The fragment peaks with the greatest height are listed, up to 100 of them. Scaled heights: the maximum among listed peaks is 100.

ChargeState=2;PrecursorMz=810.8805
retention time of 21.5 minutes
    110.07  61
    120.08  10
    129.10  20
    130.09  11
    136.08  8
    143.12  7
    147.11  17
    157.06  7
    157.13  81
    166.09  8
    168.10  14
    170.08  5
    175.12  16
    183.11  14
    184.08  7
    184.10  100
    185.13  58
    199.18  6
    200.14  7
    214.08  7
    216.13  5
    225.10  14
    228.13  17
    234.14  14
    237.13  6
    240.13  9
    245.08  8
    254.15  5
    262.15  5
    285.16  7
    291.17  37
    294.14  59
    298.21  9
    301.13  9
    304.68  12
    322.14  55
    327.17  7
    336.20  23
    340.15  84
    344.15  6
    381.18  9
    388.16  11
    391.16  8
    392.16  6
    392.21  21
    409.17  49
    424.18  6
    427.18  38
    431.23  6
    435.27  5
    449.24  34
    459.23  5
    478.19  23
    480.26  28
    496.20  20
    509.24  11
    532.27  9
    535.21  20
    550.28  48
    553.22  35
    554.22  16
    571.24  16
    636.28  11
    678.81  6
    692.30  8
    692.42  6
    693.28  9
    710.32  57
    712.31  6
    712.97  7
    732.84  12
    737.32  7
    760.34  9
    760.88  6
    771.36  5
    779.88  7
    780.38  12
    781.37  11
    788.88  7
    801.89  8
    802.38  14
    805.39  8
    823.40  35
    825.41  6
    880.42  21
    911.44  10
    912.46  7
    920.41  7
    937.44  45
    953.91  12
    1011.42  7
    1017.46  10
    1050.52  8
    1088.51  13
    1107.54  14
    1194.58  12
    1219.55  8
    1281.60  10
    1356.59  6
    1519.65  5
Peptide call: [-17.0265]-QK[+100.0160]SSGLNLC[+57.0215]TGTGSK (very strong)
Molecular formula: C65H109N19O27S | Calculated monoisotopic mass: 1619.7461 Da | Precursor mass error: +0.2 ppm | Share of listed intensity explained: 47% | Bond coverage: 13 of 14 | Protein's organism: Mus musculus
Interpreted peaks: y1 at 147.11, y2 at 234.14, y3 at 291.17, y4 at 392.21, y5 at 449.24, y6 at 550.28, y7 at 710.32, y8 at 823.40, y9 at 937.44, y10 at 1050.52, y11 at 1107.54, y12 at 1194.58, y13 at 1281.60, b2 at 340.15, b3 at 427.18, b5 at 571.24, b8 at 911.44, y1-H2O at 129.10, y1-NH3 at 130.09, y2-H2O at 216.13, y5-H2O at 431.23, y6-H2O at 532.27, y7-H2O at 692.30, y7-NH3 at 693.28, y8-H2O at 805.39, y9-NH3 at 920.41, b2-H2O at 322.14, b3-H2O at 409.17, b4-H2O at 496.20, b5-H2O at 553.22, precursor-H2O²⁺ at 801.89, internal-LN-CO at 200.14, internal-LN at 228.13, internal-GLN at 285.16, internal-NLC[+57.0215] at 388.16, precursor-H2O²⁺+i at 802.38

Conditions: The material is from Mus musculus. Conditions of this sample: strain: C57BL/6; material: brain tissue; treatment: sham (saline injection); time: 3 days after surgery; extract: succinyllysine-enriched peptides. The proteins had been digested by trypsin. Mass spectrometer: Q Exactive HF. Fragmentation method: HCD.